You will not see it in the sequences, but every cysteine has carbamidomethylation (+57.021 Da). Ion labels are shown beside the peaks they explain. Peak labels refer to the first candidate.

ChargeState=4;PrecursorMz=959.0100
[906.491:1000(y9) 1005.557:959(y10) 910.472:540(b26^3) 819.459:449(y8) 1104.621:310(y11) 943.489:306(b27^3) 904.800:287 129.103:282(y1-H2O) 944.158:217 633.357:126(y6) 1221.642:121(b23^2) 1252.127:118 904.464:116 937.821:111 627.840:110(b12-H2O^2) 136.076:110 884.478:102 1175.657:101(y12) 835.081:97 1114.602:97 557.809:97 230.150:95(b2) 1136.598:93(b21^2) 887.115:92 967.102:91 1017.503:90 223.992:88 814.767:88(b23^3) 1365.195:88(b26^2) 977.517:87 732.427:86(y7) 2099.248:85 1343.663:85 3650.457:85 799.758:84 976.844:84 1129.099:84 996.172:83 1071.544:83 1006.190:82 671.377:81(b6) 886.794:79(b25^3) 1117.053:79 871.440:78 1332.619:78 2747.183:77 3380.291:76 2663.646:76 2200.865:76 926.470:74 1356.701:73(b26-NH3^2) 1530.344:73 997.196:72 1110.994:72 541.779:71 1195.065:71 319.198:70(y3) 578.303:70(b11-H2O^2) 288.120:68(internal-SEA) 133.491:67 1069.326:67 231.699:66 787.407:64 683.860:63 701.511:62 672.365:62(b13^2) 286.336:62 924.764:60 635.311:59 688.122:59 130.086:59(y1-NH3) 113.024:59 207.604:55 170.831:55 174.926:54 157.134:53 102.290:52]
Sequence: TKENVVQSVTSVAEKTKEQANAVSEAVVSSVNTVATK
P(correct): 90%
Could also be: none in contention
Share of listed intensity explained: 54%
Bonds covered: 13 of 36
From protein: Gamma-synuclein (SNCG, O76070)
Residues: 44-80
Protein's organism: Homo sapiens
Measured neutral mass: 3832.011 Da

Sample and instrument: The sample material stems from Homo sapiens. Experimental condition: strain: K562; material: cytoplasmic fraction; extract: total protein; method: nanoLC-MS/MS Q Exactive Plus, data-dependent. Digestion was done with trypsin. The method of fragmentation was HCD.